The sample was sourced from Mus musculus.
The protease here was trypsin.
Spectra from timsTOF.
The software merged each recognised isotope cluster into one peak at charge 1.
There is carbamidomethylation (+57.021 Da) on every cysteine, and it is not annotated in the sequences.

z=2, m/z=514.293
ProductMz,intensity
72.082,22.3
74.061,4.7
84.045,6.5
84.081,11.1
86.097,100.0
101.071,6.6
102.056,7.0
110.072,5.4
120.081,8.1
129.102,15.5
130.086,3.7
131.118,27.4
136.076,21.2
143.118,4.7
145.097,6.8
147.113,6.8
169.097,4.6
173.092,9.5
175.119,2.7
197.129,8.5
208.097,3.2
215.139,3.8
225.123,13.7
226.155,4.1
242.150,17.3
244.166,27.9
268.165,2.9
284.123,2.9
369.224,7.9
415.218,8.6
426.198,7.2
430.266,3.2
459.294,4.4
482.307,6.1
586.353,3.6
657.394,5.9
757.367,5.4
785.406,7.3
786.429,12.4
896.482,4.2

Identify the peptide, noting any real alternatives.
LQEAGVSVPK
Assignment confidence: secure, 99%

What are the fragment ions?
ion	m/z
imm L/I	86.097
y2	244.166
imm V	72.082
b2	242.150
y1-H2O	129.102
b2-NH3	225.123
y8	786.429
imm K-NH3	84.081
int(VP)	197.129
imm E	102.056
y1	147.113
imm Q	101.071
imm E-H2O	84.045
y7	657.394
y9-H2O	896.482
y2-H2O	226.155
y1-NH3	130.086
y6	586.353
y4	430.266

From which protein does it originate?
Succinate--CoA ligase [ADP-forming] subunit beta, mitochondrial (Sucla2, Q9Z2I9), residues 64 to 73.